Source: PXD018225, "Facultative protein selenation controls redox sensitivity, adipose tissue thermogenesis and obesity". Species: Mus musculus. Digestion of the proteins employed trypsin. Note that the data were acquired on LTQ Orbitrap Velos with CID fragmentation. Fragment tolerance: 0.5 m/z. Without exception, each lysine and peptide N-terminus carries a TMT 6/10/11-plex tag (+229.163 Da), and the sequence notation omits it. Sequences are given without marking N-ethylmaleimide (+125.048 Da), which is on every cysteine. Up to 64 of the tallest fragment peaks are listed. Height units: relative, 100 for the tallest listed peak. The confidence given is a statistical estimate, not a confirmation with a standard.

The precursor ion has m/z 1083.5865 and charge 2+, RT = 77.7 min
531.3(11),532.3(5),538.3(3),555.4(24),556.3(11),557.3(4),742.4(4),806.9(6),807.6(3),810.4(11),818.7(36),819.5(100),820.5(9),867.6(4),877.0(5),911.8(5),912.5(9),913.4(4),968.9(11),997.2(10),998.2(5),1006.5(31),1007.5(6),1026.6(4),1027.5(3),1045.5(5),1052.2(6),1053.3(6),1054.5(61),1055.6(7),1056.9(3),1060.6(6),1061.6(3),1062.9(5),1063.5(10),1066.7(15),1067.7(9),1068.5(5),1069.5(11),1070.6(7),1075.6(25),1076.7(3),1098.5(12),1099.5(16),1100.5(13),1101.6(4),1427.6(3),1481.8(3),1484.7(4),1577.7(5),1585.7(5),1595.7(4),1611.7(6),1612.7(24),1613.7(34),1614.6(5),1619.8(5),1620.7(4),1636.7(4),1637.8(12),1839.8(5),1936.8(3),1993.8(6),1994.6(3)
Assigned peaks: 555.4 (y5), 1098.5 (y10), 818.7 (y14^2), 531.3 (b3), 912.5 (b6), 1611.7 (b12), 538.3 (y5-NH3), 532.3 (b3 isotope), 556.3 (y5 isotope), 913.4 (b6 isotope)
Peptide call: VSDSFFRPSVMEPILGR - 0.90
Modified residues: only the fixed ones
Molecular formula: C95[13C]4H157N24[15N]O27S
Monoisotopic mass: 2165.1506 Da
Error: +3.6 ppm
Intensity explained: 18%
Cleavages seen: 4 of 16
Protein match: Perilipin-1 (Plin1, Q8CGN5)
Residues: 491-507
Order taken from the database: V1-D3, S4-F6, P8-E12, P13-R17